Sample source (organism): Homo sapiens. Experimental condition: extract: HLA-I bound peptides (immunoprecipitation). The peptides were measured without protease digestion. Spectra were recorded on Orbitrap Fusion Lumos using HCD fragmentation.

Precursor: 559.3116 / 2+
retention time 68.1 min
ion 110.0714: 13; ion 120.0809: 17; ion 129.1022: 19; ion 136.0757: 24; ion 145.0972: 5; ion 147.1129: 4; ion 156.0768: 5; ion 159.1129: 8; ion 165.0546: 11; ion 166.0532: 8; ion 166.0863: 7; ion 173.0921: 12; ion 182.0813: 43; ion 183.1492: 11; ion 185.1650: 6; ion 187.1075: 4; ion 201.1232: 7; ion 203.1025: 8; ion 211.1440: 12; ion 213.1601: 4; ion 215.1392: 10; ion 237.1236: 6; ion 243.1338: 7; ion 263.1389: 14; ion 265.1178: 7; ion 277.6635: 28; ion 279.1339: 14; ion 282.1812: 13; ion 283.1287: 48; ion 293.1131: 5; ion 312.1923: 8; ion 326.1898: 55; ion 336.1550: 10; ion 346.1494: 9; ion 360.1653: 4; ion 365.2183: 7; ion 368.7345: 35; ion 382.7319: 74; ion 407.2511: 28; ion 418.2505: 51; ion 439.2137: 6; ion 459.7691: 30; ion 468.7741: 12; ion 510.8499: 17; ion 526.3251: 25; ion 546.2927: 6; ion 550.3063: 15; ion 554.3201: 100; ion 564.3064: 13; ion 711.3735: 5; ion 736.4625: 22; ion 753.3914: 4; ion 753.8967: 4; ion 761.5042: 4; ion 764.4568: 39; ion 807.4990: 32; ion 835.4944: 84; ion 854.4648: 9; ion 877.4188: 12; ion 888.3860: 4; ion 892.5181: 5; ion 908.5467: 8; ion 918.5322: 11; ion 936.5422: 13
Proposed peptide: RIHFPLATY - 99%
Mods: none; Chemical formula: C54H80N14O12; Calculated mass: 1116.6080 Da; Precursor error: +0.6 ppm; Intensity explained: 76%
Explained peaks:
ion 110.0714: 13 imm H; ion 120.0809: 17 imm F; ion 129.1022: 19 none; ion 136.0757: 24 imm Y; ion 145.0972: 5 internal AT-CO; ion 147.1129: 4 none; ion 156.0768: 5 none; ion 159.1129: 8 none; ion 165.0546: 11 none; ion 166.0532: 8 none; ion 166.0863: 7 none; ion 173.0921: 12 internal AT; ion 182.0813: 43 y1; ion 183.1492: 11 internal PL-CO; ion 185.1650: 6 none; ion 187.1075: 4 none; ion 201.1232: 7 none; ion 203.1025: 8 none; ion 211.1440: 12 internal PL; ion 213.1601: 4 none; ion 215.1392: 10 none; ion 237.1236: 6 none; ion 243.1338: 7 none; ion 263.1389: 14 none; ion 265.1178: 7 y2-H2O; ion 277.6635: 28 b4²⁺; ion 279.1339: 14 none; ion 282.1812: 13 internal PLA; ion 283.1287: 48 y2; ion 293.1131: 5 none; ion 312.1923: 8 none; ion 326.1898: 55 b5²⁺; ion 336.1550: 10 y3-H2O; ion 346.1494: 9 none; ion 360.1653: 4 none; ion 365.2183: 7 none; ion 368.7345: 35 none; ion 382.7319: 74 b6²⁺; ion 407.2511: 28 b3; ion 418.2505: 51 b7²⁺; ion 439.2137: 6 none; ion 459.7691: 30 b8-H2O²⁺; ion 468.7741: 12 b8²⁺; ion 510.8499: 17 none; ion 526.3251: 25 a4; ion 546.2927: 6 y5-H2O; ion 550.3063: 15 p-H2O²⁺; ion 554.3201: 100 b4; ion 564.3064: 13 y5; ion 711.3735: 5 y6; ion 736.4625: 22 a6; ion 753.3914: 4 none; ion 753.8967: 4 none; ion 761.5042: 4 none; ion 764.4568: 39 b6; ion 807.4990: 32 a7; ion 835.4944: 84 b7; ion 854.4648: 9 none; ion 877.4188: 12 none; ion 888.3860: 4 none; ion 892.5181: 5 none; ion 908.5467: 8 a8; ion 918.5322: 11 b8-H2O; ion 936.5422: 13 b8